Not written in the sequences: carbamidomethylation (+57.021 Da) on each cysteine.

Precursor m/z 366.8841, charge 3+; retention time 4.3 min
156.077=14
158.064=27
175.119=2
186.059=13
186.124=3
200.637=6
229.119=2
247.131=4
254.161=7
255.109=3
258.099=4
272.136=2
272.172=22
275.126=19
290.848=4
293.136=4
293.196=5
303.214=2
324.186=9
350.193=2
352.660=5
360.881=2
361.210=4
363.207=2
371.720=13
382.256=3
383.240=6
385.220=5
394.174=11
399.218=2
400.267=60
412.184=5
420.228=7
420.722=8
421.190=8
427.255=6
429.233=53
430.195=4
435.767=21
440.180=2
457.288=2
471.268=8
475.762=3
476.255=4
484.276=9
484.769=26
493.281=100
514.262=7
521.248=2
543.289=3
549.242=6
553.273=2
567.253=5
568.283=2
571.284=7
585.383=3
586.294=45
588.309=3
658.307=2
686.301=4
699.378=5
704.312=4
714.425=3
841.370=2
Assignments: 303.214 (y2 +RK); 400.267 (y3 +P); 200.637 (y3++); 585.383 (y5 +GK); 293.196 (y5++); 714.425 (y6 +E); 435.767 (y7++ +R); 290.848 (y7+++); 493.281 (y8++ +D); 229.119 (b2 +ID); 385.220 (b3 +R); 514.262 (b4 +E); 571.284 (b5 +G); 699.378 (b6 +K); 350.193 (b6++); 382.256 (y3-H2O); 383.240 (y3-NH3); 427.255 (y7-NH3++); 484.276 (y8-H2O++); 484.769 (y8-NH3++); 553.273 (b5-H2O); 543.289 (a5); 360.881 (prec-H2O+++); 361.210 (prec-NH3+++); 186.124 (internal GK); 254.161 (internal PR); 272.136 (internal DR); 471.268 (internal REGK)
Peptide: IDREGKPRK (near certain, 99%)
Elemental formula: C46H83N17O14
Monoisotopic mass: 1097.6305 Da
Matched intensity: 49%
Bonds covered: 7 of 8
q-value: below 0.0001
Residues whose order the peaks leave open: R8-K9

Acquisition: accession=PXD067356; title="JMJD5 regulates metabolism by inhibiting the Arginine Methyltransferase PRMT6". The study's record names Homo sapiens and Mus musculus. Sample details: genotype: JMJD5 catalytically dead mutant. Proteolysis: trypsin. Instrument = Orbitrap Fusion Lumos; fragmentation = HCD.